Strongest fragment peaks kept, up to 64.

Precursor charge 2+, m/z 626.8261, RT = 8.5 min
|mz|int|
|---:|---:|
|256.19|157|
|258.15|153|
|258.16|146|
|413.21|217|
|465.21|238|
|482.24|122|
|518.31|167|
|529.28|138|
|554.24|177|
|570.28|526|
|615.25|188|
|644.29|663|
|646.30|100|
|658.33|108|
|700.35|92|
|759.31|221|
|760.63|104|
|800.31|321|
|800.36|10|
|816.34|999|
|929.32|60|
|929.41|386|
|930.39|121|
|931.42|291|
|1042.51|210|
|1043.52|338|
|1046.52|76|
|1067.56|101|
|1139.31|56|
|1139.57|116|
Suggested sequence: LPILGDAC[Carbamidomethyl]HTR 0.99
Chemical formula: C53H89N17O16S; Precursor error: -1.4 ppm; Bonds covered: 6 of 10; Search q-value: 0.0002; Protein match: WD repeat-containing protein 19 (Wdr19, Q3UGF1); Order not fixed by the main ion series: A7-R11
Fragment ions: 258.16: y2-H2O, 465.21: y8++, 570.28: y10++, 644.29: y5, 759.31: y6, 816.34: y7, 929.41: y8, 1042.51: y9, 1139.57: y10

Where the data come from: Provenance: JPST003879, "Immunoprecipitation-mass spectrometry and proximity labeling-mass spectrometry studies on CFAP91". The material is from Mus musculus. The study asks which proteins interact with or lie close to the radial spoke 3 protein CFAP91 in mouse testis and sperm. Testis lysates from wild-type mice and from Cfap91 knockout mice rescued with a CFAP91-BioID2-3xFLAG transgene were immunoprecipitated with anti-FLAG. Sperm from the same genotypes were biotin-labelled and streptavidin pull-downs were analysed by LC-MS/MS. Digested with trypsin.